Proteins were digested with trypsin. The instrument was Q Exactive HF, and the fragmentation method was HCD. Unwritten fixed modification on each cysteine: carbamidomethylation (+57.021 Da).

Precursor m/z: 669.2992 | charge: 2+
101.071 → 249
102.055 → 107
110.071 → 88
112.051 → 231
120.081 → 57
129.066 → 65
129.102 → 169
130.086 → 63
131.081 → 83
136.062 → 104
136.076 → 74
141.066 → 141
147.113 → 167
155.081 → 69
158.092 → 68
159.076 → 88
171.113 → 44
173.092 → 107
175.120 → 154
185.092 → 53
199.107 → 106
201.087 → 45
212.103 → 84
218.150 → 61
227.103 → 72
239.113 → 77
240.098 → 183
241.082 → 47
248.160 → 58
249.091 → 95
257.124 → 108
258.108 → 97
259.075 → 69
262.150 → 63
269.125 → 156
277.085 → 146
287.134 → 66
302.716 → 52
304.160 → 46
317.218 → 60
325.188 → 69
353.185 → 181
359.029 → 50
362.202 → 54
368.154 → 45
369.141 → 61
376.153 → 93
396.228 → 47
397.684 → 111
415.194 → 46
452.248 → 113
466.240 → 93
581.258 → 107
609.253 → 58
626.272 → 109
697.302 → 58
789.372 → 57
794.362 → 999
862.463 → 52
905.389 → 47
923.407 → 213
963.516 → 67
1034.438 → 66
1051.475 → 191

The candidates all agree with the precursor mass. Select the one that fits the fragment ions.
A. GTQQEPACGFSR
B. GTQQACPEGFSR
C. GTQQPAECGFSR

A fits best.

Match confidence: confident
Peaks accounted for: 794.362 y(7) | 101.071 Q immonium | 923.407 y(8) | 1051.475 y(9) | 240.098 int QE-H2O | 269.125 b(3)-H2O | 175.120 y(1) | 141.066 b(2)-H2O | 397.684 y(7)^2 | 626.272 y(5) | 257.124 int QQ | 102.055 E immonium | 581.258 y(10)-H2O^2 | 199.107 int EP-CO | 258.108 int QE | 466.240 y(4) | 159.076 b(2) | 131.081 a(2) | 227.103 int EP | 158.092 y(1)-NH3 | 1034.438 y(9)-NH3 | 287.134 b(3) | 262.150 y(2) | 697.302 y(6) | 609.253 y(5)-NH3 | 120.081 F immonium | 905.389 y(8)-H2O | 415.194 b(4)
Probable second peptide in the scan: M(+15.99)EVTSQATINTK, charge 2, m/z 669.83; its peaks: 147.113 y(1) | 248.160 y(2) | 277.085 b(2) | 362.202 y(3) | 376.153 b(3) | 862.463 y(8) | 963.516 y(9)